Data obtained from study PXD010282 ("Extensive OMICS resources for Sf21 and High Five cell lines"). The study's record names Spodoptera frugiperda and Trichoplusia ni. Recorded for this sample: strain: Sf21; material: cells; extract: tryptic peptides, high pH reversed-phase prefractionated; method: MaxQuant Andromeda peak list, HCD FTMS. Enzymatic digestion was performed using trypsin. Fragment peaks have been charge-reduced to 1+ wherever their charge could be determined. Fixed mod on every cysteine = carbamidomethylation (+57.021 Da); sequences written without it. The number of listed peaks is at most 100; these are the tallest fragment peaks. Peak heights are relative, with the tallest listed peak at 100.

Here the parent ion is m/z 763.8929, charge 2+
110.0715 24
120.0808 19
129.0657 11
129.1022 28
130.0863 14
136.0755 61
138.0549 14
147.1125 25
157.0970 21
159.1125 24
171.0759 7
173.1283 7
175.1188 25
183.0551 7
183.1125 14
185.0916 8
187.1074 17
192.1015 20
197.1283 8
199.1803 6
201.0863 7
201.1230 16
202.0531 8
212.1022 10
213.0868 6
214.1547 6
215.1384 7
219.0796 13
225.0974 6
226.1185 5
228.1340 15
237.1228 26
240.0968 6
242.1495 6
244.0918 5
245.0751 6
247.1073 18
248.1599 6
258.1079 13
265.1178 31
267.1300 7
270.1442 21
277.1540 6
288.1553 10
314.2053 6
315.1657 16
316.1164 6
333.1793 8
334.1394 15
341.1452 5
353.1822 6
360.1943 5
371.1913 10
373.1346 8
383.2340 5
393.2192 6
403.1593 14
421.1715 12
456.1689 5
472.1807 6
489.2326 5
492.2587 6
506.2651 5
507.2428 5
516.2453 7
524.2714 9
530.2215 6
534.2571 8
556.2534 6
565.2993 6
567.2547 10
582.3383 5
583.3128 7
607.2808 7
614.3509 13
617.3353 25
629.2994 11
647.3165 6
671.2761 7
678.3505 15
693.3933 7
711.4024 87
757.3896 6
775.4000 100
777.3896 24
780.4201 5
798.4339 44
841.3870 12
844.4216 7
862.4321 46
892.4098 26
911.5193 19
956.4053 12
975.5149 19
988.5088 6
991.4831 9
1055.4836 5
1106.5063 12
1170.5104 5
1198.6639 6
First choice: YTSSLLSPPSTM(+15.99)VK
Confidence in the match: almost certain
Modified residues: oxidation on M12
Share of listed intensity explained: 47%
Cleavages seen: 7 of 13
Precursor neutral mass: 1525.771 Da
Marked peaks: [(129.1022, "y1-H2O"), (130.0863, "y1-NH3"), (136.0755, "immonium Y"), (147.1125, "y1"), (237.1228, "a2"), (247.1073, "b2-H2O"), (265.1178, "b2"), (270.1442, "int(SSL-H2O)"), (288.1553, "int(SSL)"), (314.2053, "int(SLL)"), (334.1394, "b3-H2O"), (393.2192, "y3"), (421.1715, "b4-H2O"), (534.2571, "b5-H2O"), (614.3509, "y6-CH4SO"), (629.2994, "int(PPSTM(+15.99)V)"), (678.3505, "y6"), (711.4024, "y7-CH4SO"), (757.3896, "y7-H2O"), (775.4000, "y7"), (798.4339, "y8-CH4SO"), (844.4216, "y8-H2O"), (862.4321, "y8"), (911.5193, "y9-CH4SO"), (975.5149, "y9"), (1198.6639, "y12-CH4SO")]